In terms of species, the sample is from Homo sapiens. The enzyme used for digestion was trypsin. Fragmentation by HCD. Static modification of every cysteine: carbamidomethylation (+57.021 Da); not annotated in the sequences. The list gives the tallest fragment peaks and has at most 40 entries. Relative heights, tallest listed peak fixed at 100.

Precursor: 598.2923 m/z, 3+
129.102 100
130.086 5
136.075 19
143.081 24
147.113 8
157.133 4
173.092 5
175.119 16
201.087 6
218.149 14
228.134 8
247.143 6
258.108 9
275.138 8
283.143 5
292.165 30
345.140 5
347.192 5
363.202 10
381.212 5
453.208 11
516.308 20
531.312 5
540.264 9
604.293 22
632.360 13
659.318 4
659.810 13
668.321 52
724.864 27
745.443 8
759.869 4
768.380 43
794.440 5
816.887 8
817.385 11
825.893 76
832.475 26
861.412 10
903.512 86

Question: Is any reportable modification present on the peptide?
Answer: No, nothing to report.

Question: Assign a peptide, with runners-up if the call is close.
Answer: AADSLQQNLQRDYDR, probability 99%

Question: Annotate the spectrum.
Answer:
136.075,Imm-Y
143.081,b2
175.119,y1
228.134,internal NL
258.108,b3
345.140,b4
453.208,y3
540.264,y8++
604.293,y9++
659.318,y10-H2O++
659.810,y10-NH3++
668.321,y10++
724.864,y11++
759.869,y12-NH3++
768.380,y12++
816.887,y13-H2O++
817.385,y13-NH3++
825.893,y13++
861.412,y14++

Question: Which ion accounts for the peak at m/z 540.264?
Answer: The peak at m/z 540.264 comes from y8++, that is, the last 8 residues (NLQRDYDR), charge 2+.

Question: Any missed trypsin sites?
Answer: Missed cleavages: 1; C-terminal to R11.

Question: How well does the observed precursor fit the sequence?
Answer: Theoretical m/z = 598.2906, thus error = +2.8 ppm.